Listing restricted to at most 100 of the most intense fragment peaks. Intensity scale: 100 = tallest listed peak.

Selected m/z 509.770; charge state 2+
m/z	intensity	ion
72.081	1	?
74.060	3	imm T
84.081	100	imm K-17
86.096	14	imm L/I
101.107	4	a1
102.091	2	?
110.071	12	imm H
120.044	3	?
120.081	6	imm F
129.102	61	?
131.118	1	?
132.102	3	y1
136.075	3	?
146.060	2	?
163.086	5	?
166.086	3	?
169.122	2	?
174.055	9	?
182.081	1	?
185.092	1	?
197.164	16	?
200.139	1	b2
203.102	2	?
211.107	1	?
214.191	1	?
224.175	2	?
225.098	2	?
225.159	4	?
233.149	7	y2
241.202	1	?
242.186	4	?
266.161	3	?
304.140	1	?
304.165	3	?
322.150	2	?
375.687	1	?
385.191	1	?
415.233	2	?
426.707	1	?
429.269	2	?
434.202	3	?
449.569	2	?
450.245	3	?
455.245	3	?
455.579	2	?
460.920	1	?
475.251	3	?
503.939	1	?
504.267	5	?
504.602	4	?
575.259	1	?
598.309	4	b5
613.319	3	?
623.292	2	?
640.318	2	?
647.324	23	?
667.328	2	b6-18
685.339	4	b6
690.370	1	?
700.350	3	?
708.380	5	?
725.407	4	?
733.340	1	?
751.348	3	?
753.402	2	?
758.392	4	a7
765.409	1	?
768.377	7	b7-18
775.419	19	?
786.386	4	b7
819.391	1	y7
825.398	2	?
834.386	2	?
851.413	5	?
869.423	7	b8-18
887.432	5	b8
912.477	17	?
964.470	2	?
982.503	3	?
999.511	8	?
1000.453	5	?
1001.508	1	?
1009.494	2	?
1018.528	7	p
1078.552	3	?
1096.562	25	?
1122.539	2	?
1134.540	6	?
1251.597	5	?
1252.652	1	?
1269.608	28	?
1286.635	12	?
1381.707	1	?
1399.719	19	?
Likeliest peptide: KAFNHSTTL 0.90
Modified residues: none; Chemical formula: C45H71N13O14; Intensity explained: 33%; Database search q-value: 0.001; Organism: Homo sapiens; Order not shown by the fragments: K1-A2, F3-H5

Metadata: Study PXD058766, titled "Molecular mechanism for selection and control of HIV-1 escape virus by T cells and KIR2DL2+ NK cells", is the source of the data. Species in the dataset: Homo sapiens and Human immunodeficiency virus 1. Recorded for this sample: strain: CD4.221-C*12:02; material: B lymphoblastoid cells; treatment: HIV-1 NL4-3 infection; genotype: virus wild type; time: 3 days post infection; extract: HLA class I peptides (W6/32 immunoprecipitation); fraction: odd fraction pool. The peptides went into the measurement without being digested by a protease. Spectrometer: Q Exactive HF.